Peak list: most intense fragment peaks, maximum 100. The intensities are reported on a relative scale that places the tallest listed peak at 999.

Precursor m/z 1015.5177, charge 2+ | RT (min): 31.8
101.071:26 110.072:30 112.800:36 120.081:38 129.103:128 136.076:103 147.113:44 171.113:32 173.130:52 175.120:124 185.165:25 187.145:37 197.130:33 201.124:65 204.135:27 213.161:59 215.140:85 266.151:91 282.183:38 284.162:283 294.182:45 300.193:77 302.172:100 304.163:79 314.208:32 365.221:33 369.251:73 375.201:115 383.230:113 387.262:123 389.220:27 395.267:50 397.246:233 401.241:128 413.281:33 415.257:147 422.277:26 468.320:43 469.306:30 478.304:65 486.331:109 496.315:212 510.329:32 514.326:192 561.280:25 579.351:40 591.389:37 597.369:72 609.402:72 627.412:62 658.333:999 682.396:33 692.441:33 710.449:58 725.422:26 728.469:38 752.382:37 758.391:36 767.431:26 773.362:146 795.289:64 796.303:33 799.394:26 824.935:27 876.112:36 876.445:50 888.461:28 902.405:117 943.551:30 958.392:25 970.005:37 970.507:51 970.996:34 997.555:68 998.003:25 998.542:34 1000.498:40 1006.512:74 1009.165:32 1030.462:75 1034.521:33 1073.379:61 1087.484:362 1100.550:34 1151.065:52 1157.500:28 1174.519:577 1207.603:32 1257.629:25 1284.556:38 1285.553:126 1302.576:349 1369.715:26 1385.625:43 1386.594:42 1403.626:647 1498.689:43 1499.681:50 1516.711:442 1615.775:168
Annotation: 175.120 -> y1 +R, 304.163 -> y2 +E, 375.201 -> y3 +A, 561.280 -> y4 +W, 658.333 -> y5 +P, 773.362 -> y6 +D, 902.405 -> y7 +E, 1030.462 -> y8 +Q, 1087.484 -> y9 +G, 1174.519 -> y10 +S, 1302.576 -> y11 +Q, 1403.626 -> y12 +T, 1516.711 -> y13 +L, 1615.775 -> y14 +V, 215.140 -> b2 +LT, 302.172 -> b3 +S, 415.257 -> b4 +I, 514.326 -> b5 +V, 627.412 -> b6 +L, 943.551 -> b9 +TQS, 1157.500 -> y10-NH3, 1284.556 -> y11-H2O, 1285.553 -> y11-NH3, 1385.625 -> y12-H2O, 1386.594 -> y12-NH3, 1498.689 -> y13-H2O, 1499.681 -> y13-NH3, 799.394 -> y14-H2O²⁺, 197.130 -> b2-H2O, 284.162 -> b3-H2O, 397.246 -> b4-H2O, 496.315 -> b5-H2O, 609.402 -> b6-H2O, 710.449 -> b7-H2O, 187.145 -> a2, 387.262 -> a4, 486.331 -> a5, 1006.512 -> prec-H2O²⁺, 173.130 -> SI-CO internal, 185.165 -> IV-CO internal, 201.124 -> SI internal, 213.161 -> IV internal, 282.183 -> SIV-H2O internal, 300.193 -> SIV internal, 314.208 -> VLT internal, 401.241 -> TSIV internal, 413.281 -> SIVL internal, 101.071 -> imm. Q
Rank 1: LTSIVLTQSGQEDPWAER (confident)
Modified residues: none
Molecular formula: C88H140N24O31
Backbone bonds with an ion: 16 of 17
Species: Nitratidesulfovibrio vulgaris
Order not shown by the fragments: L1-T2

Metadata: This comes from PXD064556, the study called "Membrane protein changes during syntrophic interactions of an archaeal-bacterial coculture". The study's record names Nitratidesulfovibrio vulgaris str. Hildenborough and Methanococcus maripaludis S2. Recorded for this sample: material: whole cells; medium: CCMA medium, anaerobic, 37 °C; time: stationary phase. Digestion of the proteins employed trypsin. MS/MS on Orbitrap Exploris 480, fragmentation by HCD.